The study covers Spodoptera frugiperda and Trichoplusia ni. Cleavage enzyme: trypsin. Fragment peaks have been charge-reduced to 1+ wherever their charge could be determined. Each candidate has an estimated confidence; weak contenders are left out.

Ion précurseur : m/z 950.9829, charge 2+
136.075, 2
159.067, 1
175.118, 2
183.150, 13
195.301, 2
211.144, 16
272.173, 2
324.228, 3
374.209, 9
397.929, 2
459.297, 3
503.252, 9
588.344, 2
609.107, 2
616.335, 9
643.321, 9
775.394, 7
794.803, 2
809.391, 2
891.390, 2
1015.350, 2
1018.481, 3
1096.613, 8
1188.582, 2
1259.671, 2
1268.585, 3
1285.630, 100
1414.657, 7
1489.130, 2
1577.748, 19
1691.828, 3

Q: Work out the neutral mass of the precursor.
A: Applying (m/z − 1.00728) × 2 yields 1899.951 Da.

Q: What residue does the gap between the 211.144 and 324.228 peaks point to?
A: Gap of 113.084 observed, consistent with residue mass 113.084 for leucine or isoleucine (L/I).

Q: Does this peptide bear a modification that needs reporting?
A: Yes. Reportable: carbamidomethylation on C15.

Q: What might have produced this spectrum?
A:
1. LPIYEPGLQDVVNQC(cam)R (99%)

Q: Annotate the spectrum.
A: 175.118 = y1; 775.394 = y6; 1018.481 = y8; 1188.582 = y10; 1285.630 = y11; 643.321 = y11^2+; 1414.657 = y12; 1577.748 = y13; 211.144 = b2; 324.228 = b3; 616.335 = b5; 1268.585 = y11-NH3; 183.150 = a2; 588.344 = a5; 374.209 = int PIY; 503.252 = int PIYE; 136.075 = imm(Y)